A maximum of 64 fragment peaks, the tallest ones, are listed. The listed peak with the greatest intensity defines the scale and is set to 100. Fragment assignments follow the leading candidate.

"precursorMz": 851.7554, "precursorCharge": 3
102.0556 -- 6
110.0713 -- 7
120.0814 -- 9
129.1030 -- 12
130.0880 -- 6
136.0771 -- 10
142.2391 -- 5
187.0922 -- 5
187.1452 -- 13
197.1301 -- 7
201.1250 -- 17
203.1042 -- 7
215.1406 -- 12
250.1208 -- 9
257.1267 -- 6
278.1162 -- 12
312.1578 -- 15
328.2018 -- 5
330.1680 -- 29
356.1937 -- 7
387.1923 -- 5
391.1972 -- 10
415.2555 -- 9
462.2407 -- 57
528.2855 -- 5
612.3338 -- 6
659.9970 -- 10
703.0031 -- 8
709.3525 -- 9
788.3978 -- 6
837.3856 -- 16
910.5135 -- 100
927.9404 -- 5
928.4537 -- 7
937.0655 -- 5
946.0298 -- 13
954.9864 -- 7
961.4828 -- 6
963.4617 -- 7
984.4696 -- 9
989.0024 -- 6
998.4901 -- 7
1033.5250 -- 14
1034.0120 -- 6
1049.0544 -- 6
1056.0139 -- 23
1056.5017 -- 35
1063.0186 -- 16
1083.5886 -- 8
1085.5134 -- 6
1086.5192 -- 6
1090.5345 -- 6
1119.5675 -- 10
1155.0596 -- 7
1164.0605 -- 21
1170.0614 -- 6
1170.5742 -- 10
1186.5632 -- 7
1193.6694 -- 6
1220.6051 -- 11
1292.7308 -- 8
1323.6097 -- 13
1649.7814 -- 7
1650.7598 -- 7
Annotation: 102.0556 is immonium E, 110.0713 is immonium H, 120.0814 is immonium F, 129.1030 is y(1)-H2O, 130.0880 is y(1)-NH3, 136.0771 is immonium Y, 187.1452 is a(2), 197.1301 is b(2)-H2O, 215.1406 is b(2), 257.1267 is internal GGAA, 312.1578 is b(3)-H2O, 330.1680 is b(3), 387.1923 is internal TDIG, 462.2407 is y(4), 837.3856 is y(7), 927.9404 is y(16)++, 963.4617 is y(17)++, 984.4696 is y(8), 989.0024 is b(19)++, 1056.0139 is y(20)++, 1085.5134 is y(9), 1086.5192 is y(9) isotope, 1170.0614 is y(22)++, 1186.5632 is y(10), 1323.6097 is y(11)
Ranked matches: {"ITDIGGAAVEGFVHTTFPYDPSMK": "high"}
PTMs: none; Molecular formula: C116H173N27O36S; Theoretical neutral mass: 2552.2257 Da; Precursor mass error: +7.3 ppm; Backbone bonds with an ion: 12 of 23; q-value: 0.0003; Observed mass: 2552.244 Da; Order taken from the database: I1-T2, G5-A7, V9-V13, P18-Y19, P21-K24

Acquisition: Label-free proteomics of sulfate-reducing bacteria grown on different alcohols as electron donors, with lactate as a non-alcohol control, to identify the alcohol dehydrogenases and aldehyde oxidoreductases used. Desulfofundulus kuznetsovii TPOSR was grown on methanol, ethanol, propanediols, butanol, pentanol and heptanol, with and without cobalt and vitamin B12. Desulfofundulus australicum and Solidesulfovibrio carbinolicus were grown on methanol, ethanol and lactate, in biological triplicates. Recorded for this sample: material: cells; genotype: wild type; treatment: electron donor: methanol; dose: 20 mM; medium: sulfate basal medium with cobalt and vitamin B12; time: mid-exponential phase. Digest: trypsin. How were the spectra acquired? On Orbitrap Exploris 480, using HCD.